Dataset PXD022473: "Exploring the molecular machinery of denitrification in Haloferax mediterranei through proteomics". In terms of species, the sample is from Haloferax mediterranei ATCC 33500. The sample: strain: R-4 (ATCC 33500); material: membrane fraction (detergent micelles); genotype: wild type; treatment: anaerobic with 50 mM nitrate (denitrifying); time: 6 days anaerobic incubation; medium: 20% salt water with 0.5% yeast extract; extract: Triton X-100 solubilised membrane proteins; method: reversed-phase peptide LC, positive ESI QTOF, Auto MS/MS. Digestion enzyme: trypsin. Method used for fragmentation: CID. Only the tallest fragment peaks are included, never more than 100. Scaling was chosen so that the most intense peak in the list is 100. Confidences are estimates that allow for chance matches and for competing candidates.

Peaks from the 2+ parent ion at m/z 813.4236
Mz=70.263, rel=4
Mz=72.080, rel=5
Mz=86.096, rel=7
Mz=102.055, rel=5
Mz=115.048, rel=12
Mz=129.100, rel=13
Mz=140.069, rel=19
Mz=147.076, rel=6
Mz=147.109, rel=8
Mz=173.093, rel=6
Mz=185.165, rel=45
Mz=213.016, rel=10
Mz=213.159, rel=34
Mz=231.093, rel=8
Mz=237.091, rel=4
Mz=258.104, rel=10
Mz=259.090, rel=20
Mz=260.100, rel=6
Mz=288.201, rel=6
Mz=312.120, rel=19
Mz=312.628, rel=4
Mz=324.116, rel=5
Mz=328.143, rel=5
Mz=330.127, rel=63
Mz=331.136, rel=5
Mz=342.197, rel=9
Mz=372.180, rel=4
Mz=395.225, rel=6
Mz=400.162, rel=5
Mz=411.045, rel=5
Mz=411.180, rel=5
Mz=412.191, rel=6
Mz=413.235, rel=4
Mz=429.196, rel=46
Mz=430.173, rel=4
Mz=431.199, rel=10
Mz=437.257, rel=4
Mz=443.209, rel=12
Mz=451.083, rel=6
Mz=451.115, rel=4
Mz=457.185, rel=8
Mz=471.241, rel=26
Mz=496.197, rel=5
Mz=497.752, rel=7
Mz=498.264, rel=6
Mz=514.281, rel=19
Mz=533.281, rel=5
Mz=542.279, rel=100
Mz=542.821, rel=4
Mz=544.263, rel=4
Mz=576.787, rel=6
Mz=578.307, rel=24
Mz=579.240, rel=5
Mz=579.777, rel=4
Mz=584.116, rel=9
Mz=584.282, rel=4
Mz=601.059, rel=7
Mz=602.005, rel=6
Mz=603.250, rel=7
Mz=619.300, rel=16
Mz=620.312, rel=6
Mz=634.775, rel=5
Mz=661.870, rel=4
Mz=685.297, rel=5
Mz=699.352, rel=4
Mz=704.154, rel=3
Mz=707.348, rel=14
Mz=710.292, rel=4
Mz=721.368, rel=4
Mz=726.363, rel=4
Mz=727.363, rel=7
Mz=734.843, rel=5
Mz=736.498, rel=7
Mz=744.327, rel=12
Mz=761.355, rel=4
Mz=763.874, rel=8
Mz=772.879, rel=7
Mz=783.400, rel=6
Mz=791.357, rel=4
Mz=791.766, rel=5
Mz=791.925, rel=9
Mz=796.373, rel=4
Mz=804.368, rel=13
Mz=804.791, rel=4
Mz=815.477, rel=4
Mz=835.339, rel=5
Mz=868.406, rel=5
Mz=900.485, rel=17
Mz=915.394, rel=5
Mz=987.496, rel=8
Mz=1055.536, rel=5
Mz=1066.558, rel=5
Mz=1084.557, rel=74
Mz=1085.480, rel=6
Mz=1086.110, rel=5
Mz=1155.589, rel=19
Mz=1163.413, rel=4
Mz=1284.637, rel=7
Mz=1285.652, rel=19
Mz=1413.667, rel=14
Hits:
1. VIEEAPSPALSEDLR (near certain, 99%)
Modified residues: none
Theoretical neutral mass: 1624.8308 Da
Mass error: +1.1 ppm
Explained intensity: 54%
Bond coverage: 9 of 14
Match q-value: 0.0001
Source protein: Propionyl-CoA carboxylase, biotin carboxylase and biotin-carboxyl carrier subunit (pccA, I3R7G3)
Position in protein: 238-252
Observed mass: 1624.833 Da
Order not fixed by the main ion series: P8-L10, S11-D13, L14-R15
Annotated peaks: 542.279 [b5+], 1084.557 [y10+], 330.127 [internal EEA], 185.165 [a2+], 213.159 [b2+], 471.241 [b4+], 578.307 [y11++], 259.090 [internal EE], 1155.589 [y11+], 312.120 [internal EEA-H2O], 514.281 [a5+], 900.485 [y8+], 619.300 [y5+], 707.348 [y13++], 1413.667 [y13+], 443.209 [internal IEEA], 342.197 [b3+], 763.874 [y14++], 987.496 [y9+], 1284.637 [y12+], 86.096 [immonium L/I], 288.201 [y2+], 1066.558 [y10-H2O+], 102.055 [immonium E], 72.080 [immonium V], 726.363 [b7+]